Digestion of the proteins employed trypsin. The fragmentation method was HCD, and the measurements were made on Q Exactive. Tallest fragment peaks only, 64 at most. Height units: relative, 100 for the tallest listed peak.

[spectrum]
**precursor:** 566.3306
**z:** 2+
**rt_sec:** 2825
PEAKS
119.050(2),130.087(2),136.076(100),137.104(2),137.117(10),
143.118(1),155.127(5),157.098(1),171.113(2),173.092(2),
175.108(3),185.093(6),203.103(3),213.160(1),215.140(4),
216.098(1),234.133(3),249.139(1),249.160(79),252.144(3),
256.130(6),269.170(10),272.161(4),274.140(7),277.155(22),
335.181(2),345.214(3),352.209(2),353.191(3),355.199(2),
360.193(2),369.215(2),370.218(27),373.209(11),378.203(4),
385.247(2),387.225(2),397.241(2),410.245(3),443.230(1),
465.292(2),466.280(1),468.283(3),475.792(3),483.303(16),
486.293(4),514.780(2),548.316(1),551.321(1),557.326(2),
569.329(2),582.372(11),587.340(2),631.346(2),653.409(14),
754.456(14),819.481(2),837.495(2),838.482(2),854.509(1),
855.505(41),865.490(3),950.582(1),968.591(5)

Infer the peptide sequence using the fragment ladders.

With m/z 566.3306 and charge 2+, the precursor has a neutral mass of 1130.647 Da.

Series: y; read from: C-terminus; start: water plus a proton (19.018):
y1 155.127: +136.109 = K(+8.01)
y2 269.170: +114.043 = N
y3 370.218: +101.048 = T
y4 483.303: +113.085 = L/I
y5 582.372: +99.069 = V
y6 653.409: +71.037 = A
y7 754.456: +101.047 = T
y8 855.505: +101.049 = T
y9 968.591: +113.086 = L/I
Whole peptide (MH+) minus the last y ion: 163.06 = Y

b ions, from the N-terminus, starting at a proton (1.007):
b2 277.155: +276.148 = a gap that could be L/I + Y
b3 378.203: +101.048 = T

The matched peptide is YLTTAVITNK[+8.0142], calculated mass 1130.643 Da. The steps do not tell L from I, so the letters chosen there are not shown by the ladders.

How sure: high, 99%
Ion assignments:
155.127,y1
269.170,y2
370.218,y3
483.303,y4
582.372,y5
653.409,y6
754.456,y7
855.505,y8
968.591,y9
277.155,b2
378.203,b3
137.117,y1-H2O
252.144,y2-NH3
352.209,y3-H2O
353.191,y3-NH3
465.292,y4-H2O
466.280,y4-NH3
369.215,y7-NH3++
837.495,y8-H2O
838.482,y8-NH3
950.582,y9-H2O
475.792,y9-H2O++
360.193,b3-H2O
631.346,b6-H2O
249.160,a2
557.326,parent-H2O++
143.118,int(AV-CO)
171.113,int(AV)
173.092,int(TA)
175.108,int(TT-CO)
185.093,int(TT-H2O)
203.103,int(TT)
213.160,int(VI)
215.140,int(LT)
216.098,int(TN)
256.130,int(TTA-H2O)
272.161,int(TAV)
274.140,int(TTA)
373.209,int(TTAV)
385.247,int(TAVI)
387.225,int(LTTA)
136.076,immonium Y